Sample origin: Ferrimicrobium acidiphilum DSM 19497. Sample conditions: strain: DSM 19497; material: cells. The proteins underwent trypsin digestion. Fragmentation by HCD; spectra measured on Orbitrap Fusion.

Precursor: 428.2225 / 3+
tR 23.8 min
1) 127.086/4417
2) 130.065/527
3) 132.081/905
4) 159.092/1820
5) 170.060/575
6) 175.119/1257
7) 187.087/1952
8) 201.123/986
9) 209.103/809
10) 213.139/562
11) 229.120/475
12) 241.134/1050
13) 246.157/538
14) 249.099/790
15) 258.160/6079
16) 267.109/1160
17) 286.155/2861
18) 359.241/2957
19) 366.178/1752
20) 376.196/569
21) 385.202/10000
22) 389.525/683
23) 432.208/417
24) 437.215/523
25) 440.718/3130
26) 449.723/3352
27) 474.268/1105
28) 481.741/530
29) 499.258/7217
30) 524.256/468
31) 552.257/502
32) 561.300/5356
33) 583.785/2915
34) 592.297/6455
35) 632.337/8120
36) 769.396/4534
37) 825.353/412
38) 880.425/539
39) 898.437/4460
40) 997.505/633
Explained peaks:
175.119  y1 +R
246.157  y2 +A
359.241  y3 +I
474.268  y4 +D
561.300  y5 +S
632.337  y6 +A
769.396  y7 +H
385.202  y7²⁺
898.437  y8 +E
449.723  y8²⁺
997.505  y9 +V
499.258  y9²⁺
592.297  y10²⁺ +W
286.155  b2 +VW
376.196  y7-H2O²⁺
880.425  y8-H2O
440.718  y8-H2O²⁺
583.785  y10-NH3²⁺
258.160  a2
201.123  VE-CO internal
209.103  HA internal
229.120  VE internal
249.099  EH-H2O internal
267.109  EH internal
366.178  VEH internal
437.215  VEHA internal
552.257  WVEH internal
159.092  immonium W
Proposed sequence: VWVEHASDIAR (prob. 99%)
Mods: none
Molecular formula: C57H87N17O17
Theoretical neutral mass: 1281.6466 Da
Error: -0.7 ppm
Backbone bonds with an ion: 10 of 10
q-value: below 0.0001
Taxon: Ferrimicrobium acidiphilum
Neutral mass: 1281.646 Da
Order taken from the database: none